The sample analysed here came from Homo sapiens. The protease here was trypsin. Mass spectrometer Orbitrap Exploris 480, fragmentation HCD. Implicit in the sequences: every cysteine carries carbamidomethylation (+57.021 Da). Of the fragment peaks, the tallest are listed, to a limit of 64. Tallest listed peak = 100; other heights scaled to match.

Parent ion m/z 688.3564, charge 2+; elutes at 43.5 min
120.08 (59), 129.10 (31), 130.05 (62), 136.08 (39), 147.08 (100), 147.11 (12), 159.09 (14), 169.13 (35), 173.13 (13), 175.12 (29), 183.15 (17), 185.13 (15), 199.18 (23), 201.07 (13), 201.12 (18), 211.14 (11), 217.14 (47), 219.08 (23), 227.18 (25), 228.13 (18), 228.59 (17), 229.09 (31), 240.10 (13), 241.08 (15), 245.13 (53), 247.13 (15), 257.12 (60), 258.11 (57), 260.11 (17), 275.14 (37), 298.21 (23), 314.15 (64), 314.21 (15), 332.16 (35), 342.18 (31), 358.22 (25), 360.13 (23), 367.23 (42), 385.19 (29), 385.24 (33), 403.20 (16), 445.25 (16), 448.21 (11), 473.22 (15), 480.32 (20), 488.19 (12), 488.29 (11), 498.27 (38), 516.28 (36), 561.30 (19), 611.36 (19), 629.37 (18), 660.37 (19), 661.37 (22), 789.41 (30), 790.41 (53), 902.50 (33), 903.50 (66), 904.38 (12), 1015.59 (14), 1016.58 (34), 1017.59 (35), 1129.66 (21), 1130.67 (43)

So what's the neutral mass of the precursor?
It comes to 1374.698 Da, via (m/z − 1.00728) × 2.

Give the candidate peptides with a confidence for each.
MSILAIINNMQQ
Confidence: 99%

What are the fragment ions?
- 147.08: y1
- 275.14: y2
- 219.08: b2
- 332.16: b3
- 445.25: b4
- 516.28: b5
- 629.37: b6
- 130.05: y1-NH3
- 257.12: y2-H2O
- 258.11: y2-NH3
- 201.07: b2-H2O
- 314.15: b3-H2O
- 498.27: b5-H2O
- 611.36: b6-H2O
- 488.29: a5
- 298.21: internal ILA
- 314.21: internal SIL
- 342.18: internal INN
- 360.13: internal NNM
- 385.24: internal SILA
- 473.22: internal INNM
- 488.19: internal NNMQ
Likely co-fragmented peptide: LMLLLEVISGER [z=2] - y1 175.12, b2 245.13, b3 358.22, y4 448.21, y5 561.30, y6 660.37, y7 789.41, y8 902.50, y9 1015.59